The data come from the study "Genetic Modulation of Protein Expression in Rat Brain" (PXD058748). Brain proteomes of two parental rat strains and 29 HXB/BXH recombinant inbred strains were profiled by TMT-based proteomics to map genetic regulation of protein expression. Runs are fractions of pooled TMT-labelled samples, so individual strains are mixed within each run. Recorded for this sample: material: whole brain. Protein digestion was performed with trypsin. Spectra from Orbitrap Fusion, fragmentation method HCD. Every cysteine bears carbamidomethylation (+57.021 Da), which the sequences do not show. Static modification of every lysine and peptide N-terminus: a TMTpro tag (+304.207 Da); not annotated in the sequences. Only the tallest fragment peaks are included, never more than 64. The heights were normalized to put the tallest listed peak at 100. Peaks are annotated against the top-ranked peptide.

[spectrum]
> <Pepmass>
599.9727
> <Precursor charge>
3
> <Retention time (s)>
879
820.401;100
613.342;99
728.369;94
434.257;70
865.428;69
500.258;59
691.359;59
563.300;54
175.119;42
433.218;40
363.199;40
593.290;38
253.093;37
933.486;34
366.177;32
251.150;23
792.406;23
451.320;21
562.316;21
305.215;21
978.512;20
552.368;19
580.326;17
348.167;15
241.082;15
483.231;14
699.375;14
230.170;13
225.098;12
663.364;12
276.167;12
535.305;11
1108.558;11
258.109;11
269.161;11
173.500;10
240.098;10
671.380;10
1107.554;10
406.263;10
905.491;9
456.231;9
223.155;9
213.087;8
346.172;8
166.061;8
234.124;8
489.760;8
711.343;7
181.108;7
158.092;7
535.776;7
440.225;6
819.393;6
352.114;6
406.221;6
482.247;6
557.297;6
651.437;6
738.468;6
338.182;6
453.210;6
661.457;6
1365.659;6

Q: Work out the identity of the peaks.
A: b4+ = 820.40, y5+ = 613.34, y6+ = 728.37, b1+ = 434.26, y7+ = 865.43, y4+ = 500.26, b3+ = 691.36, b2+ = 563.30, y1+ = 175.12, y7++ = 433.22, y3+ = 363.20, b7++ = 593.29, int HD = 253.09, b5+ = 933.49, int LHD = 366.18, int LH = 251.15, a4+ = 792.41, tag ion = 305.22, y8+ = 978.51, y4-NH3+ = 483.23, int HS = 225.10, a3+ = 663.36, y2+ = 276.17, a2+ = 535.31, y9+ iso1 = 1108.56, int EQ = 258.11, int EQ-H2O = 240.10, y9+ = 1107.55, a1+ = 406.26, a5+ = 905.49, int LH-CO = 223.16, y3-NH3+ = 346.17, y8++ = 489.76, y6-NH3+ = 711.34, y1-NH3+ = 158.09, b6++ = 535.78, y4-H2O+ = 482.25, int IHS = 338.18, int DIHS = 453.21

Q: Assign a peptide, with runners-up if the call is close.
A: EEQELHDIHSTR
Posterior probability: 99%